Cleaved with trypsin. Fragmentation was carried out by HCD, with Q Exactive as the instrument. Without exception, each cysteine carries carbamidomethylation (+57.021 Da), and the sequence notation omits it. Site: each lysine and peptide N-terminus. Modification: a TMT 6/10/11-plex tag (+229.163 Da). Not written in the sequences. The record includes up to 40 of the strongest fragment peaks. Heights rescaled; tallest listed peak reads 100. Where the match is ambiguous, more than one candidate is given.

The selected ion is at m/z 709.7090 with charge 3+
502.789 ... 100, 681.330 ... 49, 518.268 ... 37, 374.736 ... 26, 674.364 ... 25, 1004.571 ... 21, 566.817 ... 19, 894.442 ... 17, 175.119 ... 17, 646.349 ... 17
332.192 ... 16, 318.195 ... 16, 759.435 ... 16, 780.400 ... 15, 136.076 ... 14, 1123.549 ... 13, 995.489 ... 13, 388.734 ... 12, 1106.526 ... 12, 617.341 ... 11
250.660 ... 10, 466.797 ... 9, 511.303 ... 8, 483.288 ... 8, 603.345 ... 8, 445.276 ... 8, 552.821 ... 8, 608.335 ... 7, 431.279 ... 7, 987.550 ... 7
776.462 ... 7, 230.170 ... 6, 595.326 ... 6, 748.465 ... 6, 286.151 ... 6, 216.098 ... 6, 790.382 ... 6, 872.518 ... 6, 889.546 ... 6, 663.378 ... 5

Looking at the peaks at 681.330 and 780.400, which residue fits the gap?
Observed 99.070, residue mass 99.068, matched to valine (V).

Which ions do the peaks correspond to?
175.119: y1 +R
518.268: y5
681.330: y6 +Y
780.400: y7 +V
894.442: y8 +N
995.489: y9 +T
1123.549: y10 +Q
250.660: b2++ +RN
663.378: b3 +Y
332.192: b3++
776.462: b4 +I
388.734: b4++
889.546: b5 +L
445.276: b5++
1004.571: b6 +D
502.789: b6++
566.817: b7++ +Q
617.341: b8++ +T
674.364: b9++ +N
286.151: y2-NH3
1106.526: y10-NH3
483.288: b2-NH3
646.349: b3-NH3
759.435: b4-NH3
872.518: b5-NH3
987.550: b6-NH3
608.335: b8-H2O++
748.465: a4
216.098: internal TN
136.076: imm(Y)
230.170: cleaved tag

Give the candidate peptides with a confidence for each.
{"RNYILDQTNVYGSAQR": 0.99}

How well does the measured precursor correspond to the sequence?
The expected m/z is 709.7097, making the error -0.9 ppm.

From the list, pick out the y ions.
y1, y5, y6, y7, y8, y9 and y10.